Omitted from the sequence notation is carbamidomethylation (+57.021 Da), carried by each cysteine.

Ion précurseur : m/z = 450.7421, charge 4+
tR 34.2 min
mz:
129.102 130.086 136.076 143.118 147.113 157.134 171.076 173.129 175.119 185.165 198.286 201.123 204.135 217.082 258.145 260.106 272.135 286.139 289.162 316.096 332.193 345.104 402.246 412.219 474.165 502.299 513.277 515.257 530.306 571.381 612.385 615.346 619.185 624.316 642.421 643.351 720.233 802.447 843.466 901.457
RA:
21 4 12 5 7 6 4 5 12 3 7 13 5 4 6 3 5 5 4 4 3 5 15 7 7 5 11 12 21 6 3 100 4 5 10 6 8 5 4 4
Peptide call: KGEQINGVMSIKPNER - 90%
Mods: none
Molecular formula: C75H130N24O25S
Precursor error: +1.8 ppm
Bond coverage: 4 of 15
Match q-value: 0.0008
Protein match: type I protein arginine methyltransferase (PRMT1, Q4PLC2)
Position in protein: 315-330
Observed mass: 1798.939 Da
Identified fragments: 175.119 y1, 515.257 y4, 643.351 y5, 843.466 y7

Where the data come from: The sample analysed here came from Schistosoma mansoni. Sample details: material: esophageal fragment; time: adult, 45 days after mouse infection. Peptides were produced with trypsin as the protease.